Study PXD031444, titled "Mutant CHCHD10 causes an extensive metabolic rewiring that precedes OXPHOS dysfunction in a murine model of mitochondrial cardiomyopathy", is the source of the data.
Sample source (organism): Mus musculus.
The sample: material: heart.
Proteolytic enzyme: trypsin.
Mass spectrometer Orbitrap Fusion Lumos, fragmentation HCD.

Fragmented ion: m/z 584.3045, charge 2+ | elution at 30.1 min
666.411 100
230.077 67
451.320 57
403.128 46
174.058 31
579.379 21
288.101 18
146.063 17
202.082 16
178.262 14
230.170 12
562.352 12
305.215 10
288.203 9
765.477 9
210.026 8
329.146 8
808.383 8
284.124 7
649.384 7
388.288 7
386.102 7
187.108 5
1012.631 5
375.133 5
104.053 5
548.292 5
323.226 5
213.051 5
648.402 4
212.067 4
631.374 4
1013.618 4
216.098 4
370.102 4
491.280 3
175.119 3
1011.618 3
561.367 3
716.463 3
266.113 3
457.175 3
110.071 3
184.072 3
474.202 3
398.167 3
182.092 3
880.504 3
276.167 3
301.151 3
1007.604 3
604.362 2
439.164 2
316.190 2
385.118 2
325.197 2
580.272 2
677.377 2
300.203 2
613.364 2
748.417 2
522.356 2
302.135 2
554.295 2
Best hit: [Acetyl]-MNDVSQK[TMTpro]
Reliability: firm, 99%
Monoisotopic mass: 1166.5926 Da
Bond coverage: 6 of 6
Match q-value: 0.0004
Protein: Nexilin (Nexn, Q7TPW1)
Residues: 1-7
Taxon: Mus musculus
Measured neutral mass: 1166.594 Da
Order taken from the database: none
Ion assignments: 104.053 = imm. M | 146.063 = a1 | 174.058 = b1 | 187.108 = int VS | 202.082 = int ND-CO | 216.098 = int SQ | 230.077 = int ND | 284.124 = int DVS-H2O | 288.101 = b2 | 302.135 = int DVS | 305.215 = whole tag | 329.146 = int NDV | 375.133 = a3 | 385.118 = b3-H2O | 386.102 = b3-NH3 | 403.128 = b3 | 451.320 = y1 | 561.367 = y2-H2O | 562.352 = y2-NH3 | 579.379 = y2 | 648.402 = y3-H2O | 649.384 = y3-NH3 | 666.411 = y3 | 765.477 = y4 | 880.504 = y5